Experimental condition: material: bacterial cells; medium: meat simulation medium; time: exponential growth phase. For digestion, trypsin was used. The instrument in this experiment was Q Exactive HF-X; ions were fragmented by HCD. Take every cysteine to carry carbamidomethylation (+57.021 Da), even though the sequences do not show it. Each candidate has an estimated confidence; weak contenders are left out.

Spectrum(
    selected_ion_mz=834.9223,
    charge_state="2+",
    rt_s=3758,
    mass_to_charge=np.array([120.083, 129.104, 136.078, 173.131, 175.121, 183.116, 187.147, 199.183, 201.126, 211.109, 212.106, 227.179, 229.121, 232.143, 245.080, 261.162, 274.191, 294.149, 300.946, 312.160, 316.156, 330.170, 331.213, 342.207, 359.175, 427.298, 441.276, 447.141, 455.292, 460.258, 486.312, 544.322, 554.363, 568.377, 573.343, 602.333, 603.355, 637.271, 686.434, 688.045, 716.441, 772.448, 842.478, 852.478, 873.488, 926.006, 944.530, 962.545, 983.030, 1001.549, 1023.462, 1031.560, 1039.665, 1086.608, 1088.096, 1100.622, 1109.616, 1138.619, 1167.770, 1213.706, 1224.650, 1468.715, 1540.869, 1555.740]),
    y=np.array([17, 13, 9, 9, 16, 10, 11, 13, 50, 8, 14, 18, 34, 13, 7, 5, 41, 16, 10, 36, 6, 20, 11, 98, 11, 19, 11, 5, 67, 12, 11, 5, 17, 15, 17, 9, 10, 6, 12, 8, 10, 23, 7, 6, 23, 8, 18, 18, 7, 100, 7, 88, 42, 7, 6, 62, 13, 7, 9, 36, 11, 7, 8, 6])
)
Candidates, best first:
1. ISDEDFEFILEVGR (99%)
Modifications: none
Molecular formula: C75H113N17O26
Explained intensity: 20%
Cleavages seen: 12 of 13
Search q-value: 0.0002
Protein match: NAD(P)H-dependent oxidoreductase (RAK27_10800, A0AAW9K641)
Protein's organism: Carnobacterium maltaromaticum
Explained peaks: 201.126 -> b_2, 962.545 -> y_8, 944.530 -> y_8-H2O, 573.343 -> y_5, 120.083 -> imm. F, 175.121 -> y_1, 1109.616 -> y_9, 232.143 -> y_2, 460.258 -> y_4, 686.434 -> y_6, 1224.650 -> y_10, 331.213 -> y_3, 183.116 -> b_2-H2O, 173.131 -> a_2, 1468.715 -> y_12, 316.156 -> b_3, 1555.740 -> y_13